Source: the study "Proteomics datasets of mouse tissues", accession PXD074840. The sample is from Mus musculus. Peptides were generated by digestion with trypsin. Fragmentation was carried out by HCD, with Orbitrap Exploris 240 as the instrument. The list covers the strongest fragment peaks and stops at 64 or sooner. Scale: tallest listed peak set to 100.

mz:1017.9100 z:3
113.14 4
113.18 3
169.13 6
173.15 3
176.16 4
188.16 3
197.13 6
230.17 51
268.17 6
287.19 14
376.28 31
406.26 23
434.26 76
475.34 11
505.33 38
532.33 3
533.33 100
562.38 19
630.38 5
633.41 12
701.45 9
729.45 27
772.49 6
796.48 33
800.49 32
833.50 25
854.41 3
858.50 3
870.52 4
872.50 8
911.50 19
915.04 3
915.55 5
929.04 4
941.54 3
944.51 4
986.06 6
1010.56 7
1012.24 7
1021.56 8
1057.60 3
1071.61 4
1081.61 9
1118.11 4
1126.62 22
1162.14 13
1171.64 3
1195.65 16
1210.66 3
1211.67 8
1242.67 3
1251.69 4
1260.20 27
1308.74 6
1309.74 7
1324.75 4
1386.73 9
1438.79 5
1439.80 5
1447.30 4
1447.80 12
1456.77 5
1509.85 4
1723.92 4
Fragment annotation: 169.13 internal-VP-CO; 197.13 internal-VP; 230.17 tag ion; 268.17 internal-PVA; 287.19 b(1); 376.28 y(1); 406.26 a(2); 434.26 b(2); 475.34 y(2); 505.33 a(3); 533.33 b(3); 562.38 y(3); 630.38 b(4); 633.41 y(4); 701.45 a(5); 729.45 b(5); 772.49 a(6); 796.48 y(5); 800.49 b(6); 833.50 y(11)++; 872.50 b(12)++; 911.50 y(6); 929.04 b(13)++; 941.54 y(13)++; 944.51 internal-PIC[Carbamidomethyl]TDK[TMT6plex]; 986.06 b(14)++; 1012.24 p-NH3+++; 1081.61 y(8); 1118.11 y(16)-NH3++; 1126.62 y(16)++; 1162.14 y(17)++; 1195.65 y(9); 1211.67 y(18)++; 1251.69 y(19)-NH3++; 1260.20 y(19)++; 1308.74 y(10); 1309.74 y(20)++; 1386.73 b(11)
Top candidate: [TMT6plex]-GFVPVAPIC[Carbamidomethyl]TDK[TMT6plex]INAVDYASVK[TMT6plex]
P(correct): 99%
Chemical formula: C131[13C]12H230N29[15N]3O38S
Share of listed intensity explained: 86%
Protein match: Putative protein-lysine deacylase ABHD14B (Abhd14b, Q8VCR7)
Protein's organism: Mus musculus
Neutral mass: 3050.708 Da
Stretches of unproven order: P7-C9, T10-D11, A15-V16